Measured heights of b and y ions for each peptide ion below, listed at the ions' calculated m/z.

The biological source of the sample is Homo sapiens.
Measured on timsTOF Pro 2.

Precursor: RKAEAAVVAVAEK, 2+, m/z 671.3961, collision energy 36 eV
347.193 83 y3
517.298 75 y5
627.357 73 b6
726.426 38 b7
825.494 100 b8
896.531 45 b9
995.600 27 b10
1066.637 52 b11

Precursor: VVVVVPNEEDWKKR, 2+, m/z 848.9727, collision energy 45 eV
298.213 100 b3
397.281 69 b4
496.349 73 b5
617.388 99 y4
990.500 47 y7
1104.543 58 y8
1201.596 24 y9
1300.664 53 y10
1399.733 31 y11

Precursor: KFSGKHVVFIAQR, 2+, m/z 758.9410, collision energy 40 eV
374.215 38 y3
487.299 100 y4
548.319 40 b5
634.367 49 y5
685.378 76 b6
733.436 52 y6
784.446 88 b7
832.504 52 y7
883.515 54 b8
969.563 90 y8
1030.583 39 b9
1143.667 24 b10
1342.763 48 b12

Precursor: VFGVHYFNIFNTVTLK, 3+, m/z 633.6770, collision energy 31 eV
260.197 32 y2
361.245 28 y3
411.740 70 y7++
460.313 78 y4
482.737 95 b8++
540.293 28 b5
561.361 90 y5
675.404 88 y6
680.369 81 y11++
703.356 39 b6
720.359 45 b12++
748.898 76 y12++
798.433 47 y13++
820.417 41 b14++
822.472 56 y7
826.943 71 y14++
850.425 67 b7
900.478 78 y15++
935.556 46 y8
964.468 100 b8
1049.599 56 y9
1077.552 28 b9
1224.620 35 b10
1359.731 14 y11

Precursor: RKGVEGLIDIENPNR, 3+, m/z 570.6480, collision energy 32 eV
386.215 18 y3
441.293 29 b4
500.258 33 y4
570.336 39 b5
570.804 35 y10++
627.357 21 b6
629.300 100 y5
740.441 36 b7
742.384 30 y6
853.525 32 b8
857.411 51 y7
968.552 17 b9
970.495 13 y8
1081.636 18 b10
1269.643 9 y11

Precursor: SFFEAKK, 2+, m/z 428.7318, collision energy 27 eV
275.208 28 y2
346.245 36 y3
382.176 20 b3
475.287 19 y4
622.356 100 y5
769.424 20 y6